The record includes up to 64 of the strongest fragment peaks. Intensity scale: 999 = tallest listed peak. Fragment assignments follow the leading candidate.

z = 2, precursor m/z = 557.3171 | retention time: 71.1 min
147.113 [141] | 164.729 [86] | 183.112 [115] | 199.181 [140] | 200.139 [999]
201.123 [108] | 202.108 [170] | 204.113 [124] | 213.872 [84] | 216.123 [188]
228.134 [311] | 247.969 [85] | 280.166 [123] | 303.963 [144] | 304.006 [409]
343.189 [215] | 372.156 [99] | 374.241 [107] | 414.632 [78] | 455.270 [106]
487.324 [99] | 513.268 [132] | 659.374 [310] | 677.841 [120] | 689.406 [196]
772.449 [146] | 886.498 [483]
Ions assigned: 147.113 y1; 374.241 y3; 487.324 y4; 659.374 y6; 772.449 y7; 886.498 y8; 228.134 b2; 200.139 a2
Best hit: NINIGDINIK (99%)
PTMs: none
Backbone bonds with an ion: 6 of 9
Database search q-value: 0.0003
Protein match: AP-3 complex subunit sigma-2 (ap3s2, Q6DGS0)
Location: 176-185
Taxon: Danio rerio
Residues whose order the peaks leave open: N1-I2, G5-D6, N8-I9

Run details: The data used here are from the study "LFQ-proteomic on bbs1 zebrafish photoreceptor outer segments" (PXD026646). Material from Danio rerio was analysed. Sample conditions: material: photoreceptor outer segments (retina); genotype: bbs1 knockout; time: adult, 5 months; extract: sucrose gradient enriched outer segments. The protein sample was treated with trypsin for digestion. The fragmentation method was HCD, and the measurements were made on Q Exactive HF.